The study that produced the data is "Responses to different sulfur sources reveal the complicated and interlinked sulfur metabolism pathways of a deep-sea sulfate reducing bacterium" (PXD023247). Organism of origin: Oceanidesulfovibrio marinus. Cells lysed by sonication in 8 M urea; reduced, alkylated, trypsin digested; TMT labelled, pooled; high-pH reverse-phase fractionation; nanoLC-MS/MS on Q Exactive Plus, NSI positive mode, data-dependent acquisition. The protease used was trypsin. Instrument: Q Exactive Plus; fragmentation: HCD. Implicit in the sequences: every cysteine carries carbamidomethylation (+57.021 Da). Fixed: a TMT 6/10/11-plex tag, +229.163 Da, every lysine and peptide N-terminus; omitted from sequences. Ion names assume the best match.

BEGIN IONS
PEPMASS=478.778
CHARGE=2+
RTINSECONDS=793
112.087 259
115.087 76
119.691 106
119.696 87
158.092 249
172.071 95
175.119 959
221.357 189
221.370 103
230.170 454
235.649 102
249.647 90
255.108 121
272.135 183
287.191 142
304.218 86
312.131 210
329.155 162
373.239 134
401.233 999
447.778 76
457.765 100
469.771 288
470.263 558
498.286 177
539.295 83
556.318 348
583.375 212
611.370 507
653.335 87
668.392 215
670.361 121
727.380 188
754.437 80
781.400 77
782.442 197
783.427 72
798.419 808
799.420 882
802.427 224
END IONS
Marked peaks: y(1)+ 175.12, y(5)+ 556.32, y(6)+ 670.36, b(1)+ 287.19, b(2)+ 401.23, b(3)+ 498.29, b(4)+ 611.37, b(5)+ 668.39, b(6)+ 782.44, y(1)-NH3+ 158.09, y(2)-NH3+ 272.14, y(3)-NH3+ 329.16, y(5)-NH3+ 539.30, y(6)-NH3+ 653.34, a(2)+ 373.24, a(4)+ 583.38, a(6)+ 754.44, precursor-H2O++ 469.77, precursor-NH3++ 470.26, int GN 172.07, immonium R-NH3 112.09, intact tag 230.17
Top candidate: GNPLGNR [99%]
Formula: C37[13C]4H70N13[15N]O12; Theoretical neutral mass: 955.5402 Da; Matched intensity: 64%; From protein: Dinitrogenase iron-molybdenum cofactor biosynthesis domain-containing protein (DQK91_17265, A0A6P1ZC22); Location: 144-150; Neutral mass: 955.541 Da